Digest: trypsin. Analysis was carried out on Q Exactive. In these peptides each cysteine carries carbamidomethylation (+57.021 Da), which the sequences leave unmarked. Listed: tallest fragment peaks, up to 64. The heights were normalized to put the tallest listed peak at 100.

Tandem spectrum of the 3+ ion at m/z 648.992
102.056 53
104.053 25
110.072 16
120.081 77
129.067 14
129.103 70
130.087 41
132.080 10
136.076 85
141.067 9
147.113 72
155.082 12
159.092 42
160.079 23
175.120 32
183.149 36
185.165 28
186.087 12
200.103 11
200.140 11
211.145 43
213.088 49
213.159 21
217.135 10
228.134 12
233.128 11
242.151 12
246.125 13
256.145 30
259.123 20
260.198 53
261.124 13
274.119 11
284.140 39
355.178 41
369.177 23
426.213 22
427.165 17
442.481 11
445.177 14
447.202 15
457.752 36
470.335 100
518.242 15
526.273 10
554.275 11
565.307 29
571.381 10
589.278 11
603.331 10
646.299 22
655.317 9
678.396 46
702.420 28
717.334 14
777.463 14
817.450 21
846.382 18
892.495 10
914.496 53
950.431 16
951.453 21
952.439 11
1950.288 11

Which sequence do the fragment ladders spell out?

The 3+ precursor ion, m/z 648.992, has neutral mass 1943.954 Da.

With water plus a proton (19.018) as the starting point, the y ladder from the C-terminus reads:
y1 147.113: +128.095 = K
y2 260.198: +113.085 = L/I
y4 470.335: +210.137 = a mass that would fit L/I + P
y5 571.381: +101.046 = T
y6 702.420: +131.039 = M
y7 817.450: +115.030 = D
y8 914.496: +97.046 = P
From: last y ion; to: whole peptide (MH+); difference: 1030.47 = a stretch that the mass alone does not identify

b ladder from the N-terminus, baseline proton = 1.007:
b2 261.124: +260.117 = a mass that would fit L/I + M(+15.99), or P + Y
b3 447.202: +186.078 = W
b4 518.242: +71.040 = A
b5 589.278: +71.036 = A
b6 646.299: +57.021 = G
b7 717.334: +71.035 = A
b8 846.382: +129.048 = E

Given the precursor mass, the b ion at 846.382 and the y ion at 914.496 break bonds that are 185.09 apart: a mass that would fit A + N, or G + Q

Putting the steps together: <gap 260.117>WAAGAE<gap 185.09>PDMT<gap 210.137>LK. This is not a full sequence. I and L are not distinguished.

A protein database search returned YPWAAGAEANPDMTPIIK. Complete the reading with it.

260.117: YP, 260.116 by calculation
185.09: AN, 185.080 by calculation
210.137: PI, 210.137 by calculation
The whole peptide comes to 1943.945 Da, against 1943.954 measured.

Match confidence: almost certain, 99%
Fragment assignments: 147.11 y1; 260.20 y2; 470.34 y4; 571.38 y5; 702.42 y6; 817.45 y7; 914.50 y8; 457.75 y8^2; 261.12 b2; 447.20 b3; 518.24 b4; 589.28 b5; 646.30 b6; 717.33 b7; 846.38 b8; 129.10 y1-18; 130.09 y1-17; 233.13 a2; 129.07 int. AG; 183.15 int. PI-28; 186.09 int. AN; 200.10 int. AAG; 211.15 int. PI; 213.09 int. PD; 256.15 int. PW-28; 284.14 int. PW; 355.18 int. PWA; 426.21 int. PWAA; 445.18 int. PDMT; 554.28 int. PWAAGA; 655.32 int. PDMTPI; 102.06 E immonium; 104.05 M immonium; 136.08 Y immonium; 159.09 W immonium